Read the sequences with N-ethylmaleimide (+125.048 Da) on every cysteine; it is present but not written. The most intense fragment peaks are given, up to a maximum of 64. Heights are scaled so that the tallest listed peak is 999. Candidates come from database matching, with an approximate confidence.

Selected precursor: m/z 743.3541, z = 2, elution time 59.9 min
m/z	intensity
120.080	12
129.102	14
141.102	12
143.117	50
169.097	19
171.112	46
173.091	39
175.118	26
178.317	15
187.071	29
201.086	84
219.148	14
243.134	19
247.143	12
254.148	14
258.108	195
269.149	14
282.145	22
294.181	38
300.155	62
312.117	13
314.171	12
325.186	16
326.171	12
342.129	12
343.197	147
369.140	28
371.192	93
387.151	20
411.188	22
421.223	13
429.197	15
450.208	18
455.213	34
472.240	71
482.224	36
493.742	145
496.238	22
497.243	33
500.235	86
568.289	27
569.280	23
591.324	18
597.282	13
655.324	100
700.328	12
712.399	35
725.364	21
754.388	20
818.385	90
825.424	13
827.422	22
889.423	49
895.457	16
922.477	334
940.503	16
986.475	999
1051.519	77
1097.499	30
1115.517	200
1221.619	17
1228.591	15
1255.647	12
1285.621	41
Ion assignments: y8 at 986.475, y8-CH4SO at 922.477, y9 at 1115.517, b3 at 258.108, a4 at 343.197, y8(2+) at 493.742, y5 at 655.324, b4 at 371.192, y6 at 818.385, b5 at 500.235, b2 at 201.086, y9-CH4SO at 1051.519, a5 at 472.240, internal EGL at 300.155, internal GL-CO at 143.117, y7 at 889.423, internal GL at 171.112, y11 at 1285.621, a2 at 173.091, b5-H2O at 482.224, y9-H2O at 1097.499, internal EG at 187.071, y4 at 568.289, y1 at 175.118, internal EGL-H2O at 282.145, y6-CH4SO at 754.388, internal LE at 243.134, internal PA at 169.097, y5-CH4SO at 591.324, y11-CH4SO at 1221.619, internal EGLE at 429.197, y10 at 1228.591, y7-CH4SO at 825.424, b6 at 597.282, y3 at 421.223, Imm-F at 120.080, internal PA-CO at 141.102
Rank 1: AEGLEPAYSFM(ox)VR (confident)
Formula: C66H100N16O21S
Calculated monoisotopic mass: 1484.6970 Da
Cleavages seen: 10 of 12
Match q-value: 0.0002
Precursor neutral mass: 1484.694 Da

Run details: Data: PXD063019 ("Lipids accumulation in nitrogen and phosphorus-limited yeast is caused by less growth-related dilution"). Species listed for the study: Yarrowia lipolytica and Rhodotorula toruloides. Sample conditions: strain: IFO0880; material: cells; method: label-free data-dependent acquisition, Orbitrap Fusion Lumos. Digestion protease: trypsin. Fragmentation technique: HCD.